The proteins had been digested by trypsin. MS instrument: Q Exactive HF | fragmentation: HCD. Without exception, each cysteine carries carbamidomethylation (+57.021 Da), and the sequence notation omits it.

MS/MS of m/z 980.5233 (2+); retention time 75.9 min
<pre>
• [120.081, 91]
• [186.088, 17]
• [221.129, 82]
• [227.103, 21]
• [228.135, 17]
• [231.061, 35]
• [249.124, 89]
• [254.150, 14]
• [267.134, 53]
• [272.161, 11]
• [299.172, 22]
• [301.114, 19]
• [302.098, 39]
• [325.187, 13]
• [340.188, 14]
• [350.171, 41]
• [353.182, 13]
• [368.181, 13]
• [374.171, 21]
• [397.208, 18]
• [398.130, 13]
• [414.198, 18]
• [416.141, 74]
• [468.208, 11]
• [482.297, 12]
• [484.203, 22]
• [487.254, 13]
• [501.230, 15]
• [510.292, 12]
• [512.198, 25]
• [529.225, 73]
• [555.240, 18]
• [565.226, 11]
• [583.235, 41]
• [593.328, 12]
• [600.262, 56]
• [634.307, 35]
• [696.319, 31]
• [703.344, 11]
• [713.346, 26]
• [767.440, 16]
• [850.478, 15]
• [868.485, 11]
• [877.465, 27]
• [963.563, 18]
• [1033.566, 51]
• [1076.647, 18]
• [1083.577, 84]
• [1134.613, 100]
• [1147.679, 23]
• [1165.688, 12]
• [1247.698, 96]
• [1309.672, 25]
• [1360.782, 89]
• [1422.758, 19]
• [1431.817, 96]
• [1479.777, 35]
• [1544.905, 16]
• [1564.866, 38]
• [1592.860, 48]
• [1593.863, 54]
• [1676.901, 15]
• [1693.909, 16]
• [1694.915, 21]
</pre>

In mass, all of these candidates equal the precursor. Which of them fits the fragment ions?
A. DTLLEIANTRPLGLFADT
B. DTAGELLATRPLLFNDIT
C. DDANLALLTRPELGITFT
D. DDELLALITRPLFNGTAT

C fits best.

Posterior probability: 99%
Explained peaks: 1134.613 [y10], 1247.698 [y11], 1431.817 [y13], 120.081 [imm(F)], 249.124 [y2-H2O], 1360.782 [y12], 1083.577 [b10], 416.141 [b4], 529.225 [b5], 600.262 [b6], 1593.863 [b15 isotope], 267.134 [y2], 1033.566 [y9], 1592.860 [b15], 350.171 [y3-H2O], 583.235 [b6-NH3], 302.098 [b3], 1564.866 [a15], 1479.777 [b14], 231.061 [b2], 696.319 [b7-NH3], 877.465 [y8], 713.346 [b7], 512.198 [b5-NH3], 1309.672 [b12], 299.172 [internal-ANL], 227.103 [internal-PE], 1694.915 [b16 isotope], 1422.758 [b13], 301.114 [internal-DAN], 397.208 [internal-PELG], 414.198 [internal-DANL], 186.088 [internal-AN], 228.135 [internal-NL], 1693.909 [b16], 1544.905 [y14], 501.230 [a5], 340.188 [internal-PEL], 254.150 [internal-GIT-H2O], 368.181 [y3], 398.130 [b4-H2O], 510.292 [internal-PELGI], 272.161 [internal-GIT]